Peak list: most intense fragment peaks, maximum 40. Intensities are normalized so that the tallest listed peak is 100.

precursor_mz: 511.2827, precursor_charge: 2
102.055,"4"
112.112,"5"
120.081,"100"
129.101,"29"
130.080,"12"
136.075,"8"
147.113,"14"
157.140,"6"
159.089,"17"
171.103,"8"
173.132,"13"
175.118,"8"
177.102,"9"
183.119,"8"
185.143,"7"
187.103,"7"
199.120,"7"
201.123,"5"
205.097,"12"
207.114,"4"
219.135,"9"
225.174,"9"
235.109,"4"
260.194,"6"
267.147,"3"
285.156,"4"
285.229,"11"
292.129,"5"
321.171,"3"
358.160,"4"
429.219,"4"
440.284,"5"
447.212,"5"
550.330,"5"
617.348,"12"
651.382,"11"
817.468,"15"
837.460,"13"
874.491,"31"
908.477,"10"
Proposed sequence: FGSLDELIK
Estimated confidence: very high, 99%
Elemental formula: C47H76N10O15
Calculated mass: 1020.5492 Da
Error: +1.6 ppm
Matched intensity: 54%
Backbone bonds with an ion: 6 of 8
Measured neutral mass: 1020.551 Da
Order not fixed by the main ion series: D5-L7
Annotation:
imm(E)	102.055
imm(F)	120.081
y_1-H2O	129.101
y_1	147.113
a_2	177.102
internal-SL	201.123
b_2	205.097
y_2	260.194
b_3	292.129
internal-LDE	358.160
y_5	617.348
y_7	817.468
y_8	874.491

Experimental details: Digestion: trypsin.